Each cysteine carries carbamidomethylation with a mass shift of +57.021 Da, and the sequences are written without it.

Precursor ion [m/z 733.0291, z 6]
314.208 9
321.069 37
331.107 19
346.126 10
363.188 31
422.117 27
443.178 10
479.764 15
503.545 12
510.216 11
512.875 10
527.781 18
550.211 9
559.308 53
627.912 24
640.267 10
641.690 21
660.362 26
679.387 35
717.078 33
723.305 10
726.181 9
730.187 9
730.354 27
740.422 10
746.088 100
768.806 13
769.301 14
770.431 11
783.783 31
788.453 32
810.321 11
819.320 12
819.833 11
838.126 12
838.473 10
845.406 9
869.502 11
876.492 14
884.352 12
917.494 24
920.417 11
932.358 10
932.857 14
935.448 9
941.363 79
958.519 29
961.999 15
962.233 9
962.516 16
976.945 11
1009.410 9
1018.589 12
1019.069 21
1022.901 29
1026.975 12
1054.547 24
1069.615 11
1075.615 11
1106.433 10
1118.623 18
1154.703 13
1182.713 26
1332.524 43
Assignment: CCTKPESERMPCTEDYLSLILNRLCVLHEKTPVSEK (confidence 99%)
Chemical formula: C185H306N52O61S5 | Monoisotopic mass: 4392.1045 Da | Precursor error: +6.0 ppm | Matched intensity: 68% | Bonds covered: 19 of 35 | Protein match: Albumin (ALB, P02769) | Residues: 460-495 | Neutral mass: 4392.131 Da | Order not shown by the fragments: P5-M10, P11-C12, L21-L27, P32-V33, S34-K36
Fragment ions:
| m/z | ion |
|---|---|
| 314.208 | internal-LSL |
| 321.069 | b2+ |
| 346.126 | internal-ESE |
| 363.188 | y3+ |
| 422.117 | b3+ |
| 443.178 | internal-PESE |
| 512.875 | b12+++ |
| 527.781 | y9++ |
| 550.211 | b4+ |
| 559.308 | y5+ |
| 627.912 | b15+++ |
| 640.267 | b10++ |
| 641.690 | y16+++ |
| 660.362 | y6+ |
| 679.387 | y17+++ |
| 717.078 | y18+++ |
| 730.187 | p-NH3^6 |
| 730.354 | p-NH3^6 M+1 |
| 746.088 | y19+++ |
| 768.806 | b12++ |
| 769.301 | b12++ M+1 |
| 770.431 | y7-H2O+ |
| 783.783 | y20+++ |
| 788.453 | y7+ |
| 810.321 | b13-H2O++ |
| 819.320 | b13++ |
| 838.126 | y21+++ |
| 876.492 | y22+++ |
| 917.494 | y8+ |
| 932.358 | b15-H2O++ |
| 932.857 | b15-NH3++ |
| 941.363 | b15++ |
| 1022.901 | b16++ |
| 1054.547 | y9+ |
| 1118.623 | y19++ |

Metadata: Taxon: Bos taurus. Peptides were generated by digestion with trypsin. Setup: Q Exactive, HCD.